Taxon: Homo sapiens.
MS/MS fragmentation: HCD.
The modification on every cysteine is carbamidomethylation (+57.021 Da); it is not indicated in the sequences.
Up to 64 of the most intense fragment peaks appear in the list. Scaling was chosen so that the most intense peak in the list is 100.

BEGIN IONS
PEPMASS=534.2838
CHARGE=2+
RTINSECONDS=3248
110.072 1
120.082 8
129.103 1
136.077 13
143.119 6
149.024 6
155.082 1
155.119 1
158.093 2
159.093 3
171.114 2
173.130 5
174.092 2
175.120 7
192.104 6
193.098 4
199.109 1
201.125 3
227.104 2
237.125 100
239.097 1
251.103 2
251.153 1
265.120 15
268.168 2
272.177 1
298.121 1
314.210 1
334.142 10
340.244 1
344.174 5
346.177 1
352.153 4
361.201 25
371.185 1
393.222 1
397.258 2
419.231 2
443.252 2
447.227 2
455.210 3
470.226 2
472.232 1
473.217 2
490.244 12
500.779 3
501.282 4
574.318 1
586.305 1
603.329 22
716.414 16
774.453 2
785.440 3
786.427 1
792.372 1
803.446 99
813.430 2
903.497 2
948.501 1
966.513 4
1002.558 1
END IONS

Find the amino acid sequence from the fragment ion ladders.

The precursor sits at m/z 534.2838 with charge 2+, so the neutral mass is 1066.553 Da.

The y series goes from the C-terminus, and its starting value is water plus a proton (19.018):
y1 175.120: +156.102 = R
y2 361.201: +186.081 = W
y3 490.244: +129.043 = E
y4 603.329: +113.085 = L/I
y5 716.414: +113.085 = L/I
y6 803.446: +87.032 = S
y7 966.513: +163.067 = Y
How far from the last y ion to MH+? 101.05 = T

b series | from N-terminus | start H+ (1.007):
b2 265.120: +264.113 = a gap (could be T + Y, in either order)
b3 352.153: +87.033 = S

The spectrum is assigned to TYSLIEWR, calculated mass 1066.545 Da. The steps do not tell L from I, so the letters chosen there are not shown by the ladders.

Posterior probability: 99%
Fragment assignments: a2 = 237.125, y6 = 803.446, y2 = 361.201, y4 = 603.329, y5 = 716.414, b2 = 265.120, Imm-Y = 136.077, y3 = 490.244, b3-H2O = 334.142, y1 = 175.120, y2-NH3 = 344.174, internal SL-CO = 173.130, b3 = 352.153, y7 = 966.513, Imm-W = 159.093, internal SL = 201.125, y6-H2O = 785.440, b4-H2O = 447.227, y1-NH3 = 158.093, internal YS = 251.103, internal SLIE = 443.252, y3-NH3 = 473.217, y6-NH3 = 786.427, y7-H2O = 948.501, y3-H2O = 472.232, y6-H2O^2 = 393.222, y4-NH3 = 586.305, internal SLI = 314.210